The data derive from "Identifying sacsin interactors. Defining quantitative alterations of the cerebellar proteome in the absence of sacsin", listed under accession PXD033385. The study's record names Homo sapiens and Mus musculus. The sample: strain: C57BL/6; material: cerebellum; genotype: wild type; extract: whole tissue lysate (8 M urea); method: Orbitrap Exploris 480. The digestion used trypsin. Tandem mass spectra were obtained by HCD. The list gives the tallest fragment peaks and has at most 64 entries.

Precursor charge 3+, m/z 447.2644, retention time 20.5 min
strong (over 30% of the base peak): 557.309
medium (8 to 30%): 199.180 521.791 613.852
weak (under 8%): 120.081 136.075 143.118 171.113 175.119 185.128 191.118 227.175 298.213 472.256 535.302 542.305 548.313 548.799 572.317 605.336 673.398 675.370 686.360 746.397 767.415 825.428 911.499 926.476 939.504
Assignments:
ion	m/z
internal-AV-28	143.118
internal-AV	171.113
y1	175.119
internal-IA	185.128
a2	199.180
b2	227.175
b3	298.213
y8^2+	472.256
y9^2+	521.791
y10-17^2+	548.799
y10^2+	557.309
y5	572.317
y11-17^2+	605.336
y11^2+	613.852
y6	686.360
y7-17	825.428
y8-17	926.476
Putative IDs:
1. IIAVTRNPQTAR: 0.99
Modified residues: none
Theoretical neutral mass: 1338.7732 Da
Intensity explained: 91%
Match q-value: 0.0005
Observed mass: 1338.771 Da
Peptide ends: one end was not made by the enzyme
Order taken from the database: T5-R6, P8-A11